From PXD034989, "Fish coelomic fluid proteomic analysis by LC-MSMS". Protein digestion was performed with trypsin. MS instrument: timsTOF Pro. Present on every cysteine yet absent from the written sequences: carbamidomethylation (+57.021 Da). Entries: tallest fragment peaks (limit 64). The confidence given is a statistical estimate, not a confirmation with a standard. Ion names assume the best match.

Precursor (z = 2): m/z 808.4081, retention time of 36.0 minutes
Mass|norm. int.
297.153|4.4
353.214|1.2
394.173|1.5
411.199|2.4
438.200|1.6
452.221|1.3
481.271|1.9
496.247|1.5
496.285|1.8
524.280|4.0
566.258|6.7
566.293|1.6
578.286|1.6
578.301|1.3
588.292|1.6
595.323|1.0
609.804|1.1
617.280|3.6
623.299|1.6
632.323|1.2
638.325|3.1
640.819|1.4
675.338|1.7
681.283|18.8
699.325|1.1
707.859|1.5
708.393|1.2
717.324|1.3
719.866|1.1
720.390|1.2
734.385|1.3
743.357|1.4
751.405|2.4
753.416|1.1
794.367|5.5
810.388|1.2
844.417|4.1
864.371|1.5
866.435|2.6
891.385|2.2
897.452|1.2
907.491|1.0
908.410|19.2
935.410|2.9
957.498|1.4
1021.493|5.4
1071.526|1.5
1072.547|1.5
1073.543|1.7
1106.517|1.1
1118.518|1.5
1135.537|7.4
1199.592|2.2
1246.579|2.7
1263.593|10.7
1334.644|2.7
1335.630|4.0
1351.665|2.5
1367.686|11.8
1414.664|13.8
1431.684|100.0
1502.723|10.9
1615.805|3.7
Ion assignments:
y4: 438.20
y5: 566.26
y6: 681.28
y7: 794.37
y8: 908.41
y9: 1021.49
y10: 1135.54
y11: 1263.59
y13: 1431.68
y14: 1502.72
b4: 353.21
b5: 481.27
y8-CH4SO: 844.42
y8-NH3: 891.39
y9-CH4SO: 957.50
y10-NH3: 1118.52
y11-CH4SO: 1199.59
y11-H2O^2: 623.30
y13-CH4SO: 1367.69
y13-NH3: 1414.66
y14-NH3^2: 743.36
b6-NH3: 578.29
precursor: 1615.81
PAQ internal: 297.15
PAQN internal: 411.20
PAQNI internal: 524.28
PAQNIN internal: 638.33
Suggested sequence: LAPAQNINIDQM(ox)SGK, very high
Chemical formula: C67H114N20O24S | Error: -1.2 ppm | Matched intensity: 80% | Cleavages seen: 10 of 14 | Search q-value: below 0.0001